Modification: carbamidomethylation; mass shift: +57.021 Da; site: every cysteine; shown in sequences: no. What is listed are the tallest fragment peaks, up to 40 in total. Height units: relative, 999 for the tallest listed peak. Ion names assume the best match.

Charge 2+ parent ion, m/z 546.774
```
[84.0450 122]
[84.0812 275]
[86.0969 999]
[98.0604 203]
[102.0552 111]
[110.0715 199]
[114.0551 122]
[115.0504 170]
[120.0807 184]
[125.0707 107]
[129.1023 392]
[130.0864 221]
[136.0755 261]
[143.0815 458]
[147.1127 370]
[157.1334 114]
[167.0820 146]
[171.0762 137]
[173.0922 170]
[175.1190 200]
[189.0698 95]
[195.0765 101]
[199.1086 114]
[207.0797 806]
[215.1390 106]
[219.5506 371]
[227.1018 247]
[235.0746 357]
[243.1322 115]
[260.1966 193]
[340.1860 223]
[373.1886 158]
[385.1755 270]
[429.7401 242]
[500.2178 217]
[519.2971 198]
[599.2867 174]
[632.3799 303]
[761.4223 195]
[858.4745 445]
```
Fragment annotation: y1 +K 147.1127; y2 +L 260.1966; y4 +CV 519.2971; y5 +L 632.3799; y6 +E 761.4223; y7 +P 858.4745; y7(2+) 429.7401; b2 +M[+15.9949]S 235.0746; y1-H2O 129.1023; y1-NH3 130.0864; b2-CH4SO 171.0762; a2 207.0797; internal PE-CO 199.1086; internal EL-CO 215.1390; internal PE 227.1018; internal EL 243.1322; internal PEL 340.1860; internal LCV 373.1886; internal PELC 500.2178; internal PELCV 599.2867; E-H2O immonium 84.0450; K-NH3 immonium 84.0812; L/I immonium 86.0969; E immonium 102.0552
ID: M[+15.9949]SPELCVLK [0.99]
PTMs: oxidation on M1 | Elemental formula: C46H81N11O15S2 | Share of listed intensity explained: 68% | Backbone bonds with an ion: 6 of 8 | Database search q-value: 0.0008 | From protein: phosphatidylinositol 3-kinase (PF3D7_0515300, Q8I3V5) | Protein's organism: Plasmodium falciparum | Neutral mass: 1091.533 Da

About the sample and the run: Species: Plasmodium falciparum D10. Sample details: strain: D10; material: asexual erythrocytic stage parasites (saponin-isolated); treatment: anti-HA immunoprecipitation; medium: RPMI1640-albumax in human erythrocytes; time: asynchronous culture; extract: anti-HA immunoprecipitate, in-gel trypsin digest. Digestion: trypsin. Fragment spectra were generated by HCD and measured on Q Exactive HF.